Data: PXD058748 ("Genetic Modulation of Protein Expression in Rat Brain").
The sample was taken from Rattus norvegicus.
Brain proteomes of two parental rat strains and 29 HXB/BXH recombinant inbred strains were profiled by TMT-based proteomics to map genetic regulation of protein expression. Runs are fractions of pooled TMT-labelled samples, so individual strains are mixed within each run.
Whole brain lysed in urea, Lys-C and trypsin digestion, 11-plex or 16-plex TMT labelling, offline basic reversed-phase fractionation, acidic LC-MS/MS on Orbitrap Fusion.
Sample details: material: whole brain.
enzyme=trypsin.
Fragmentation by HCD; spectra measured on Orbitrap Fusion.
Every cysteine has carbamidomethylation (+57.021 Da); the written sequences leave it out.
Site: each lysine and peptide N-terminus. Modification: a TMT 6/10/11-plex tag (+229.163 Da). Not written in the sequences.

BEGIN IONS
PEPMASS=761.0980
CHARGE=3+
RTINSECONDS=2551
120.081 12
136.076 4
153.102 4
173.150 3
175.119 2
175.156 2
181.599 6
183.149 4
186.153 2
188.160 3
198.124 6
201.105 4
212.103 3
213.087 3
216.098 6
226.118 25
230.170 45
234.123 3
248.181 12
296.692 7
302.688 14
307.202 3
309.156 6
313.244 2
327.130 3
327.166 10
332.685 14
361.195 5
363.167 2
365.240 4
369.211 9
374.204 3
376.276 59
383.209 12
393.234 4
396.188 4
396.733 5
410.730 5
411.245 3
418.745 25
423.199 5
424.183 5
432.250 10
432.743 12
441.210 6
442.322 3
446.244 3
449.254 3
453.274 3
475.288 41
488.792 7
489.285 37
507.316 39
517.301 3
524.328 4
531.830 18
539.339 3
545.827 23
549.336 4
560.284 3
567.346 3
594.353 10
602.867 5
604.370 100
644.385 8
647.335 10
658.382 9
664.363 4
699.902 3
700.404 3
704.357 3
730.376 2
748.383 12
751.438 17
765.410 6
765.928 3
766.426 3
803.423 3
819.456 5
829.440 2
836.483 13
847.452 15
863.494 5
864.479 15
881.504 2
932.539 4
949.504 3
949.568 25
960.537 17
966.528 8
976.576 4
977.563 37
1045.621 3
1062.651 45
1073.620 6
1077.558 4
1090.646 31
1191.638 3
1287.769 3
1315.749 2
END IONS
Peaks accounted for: 376.28 is y1 +K | 507.32 is y2 +M | 604.37 is y3 +P | 302.69 is y3^2 | 751.44 is y4 +F | 966.53 is y6 +TN | 1191.64 is y8 +PQ | 393.23 is b1 +Y | 549.34 is b2 +R | 664.36 is b3 +D | 332.69 is b3^2 | 765.41 is b4 +T | 383.21 is b4^2 | 864.48 is b5 +V | 432.74 is b5^2 | 977.56 is b6 +L | 489.29 is b6^2 | 1090.65 is b7 +L | 545.83 is b7^2 | 594.35 is b8^2 +P | 1315.75 is b9 +Q | 658.38 is b9^2 | 765.93 is b11^2 +TN | 949.50 is y6-NH3 | 1077.56 is y7-NH3 | 647.34 is b3-NH3 | 748.38 is b4-NH3 | 374.20 is b4-H2O^2 | 847.45 is b5-NH3 | 960.54 is b6-NH3 | 1073.62 is b7-NH3 | 699.90 is b10-H2O^2 | 365.24 is a1 | 836.48 is a5 | 949.57 is a6 | 1062.65 is a7 | 1287.77 is a9 | 198.12 is int(PQ-CO) | 216.10 is int(TN) | 226.12 is int(PQ) | 309.16 is int(PQT-H2O) | 327.17 is int(PQT) | 363.17 is int(TNF) | 441.21 is int(PQTN) | 120.08 is F immonium | 136.08 is Y immonium | 230.17 is intact tag | 700.40 is b10-H2O^2 iso1 | 766.43 is b11^2 iso1
ID: YRDTVLLPQTNFPMK
Certainty: very high, 99%
Also possible: none found
Chemical formula: C99[13C]8H171N23[15N]2O27S
Calculated monoisotopic mass: 2280.2706 Da
Mass error: +0.7 ppm
Explained intensity: 73%
Bonds covered: 13 of 14
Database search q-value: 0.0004
Order not shown by the fragments: T10-N11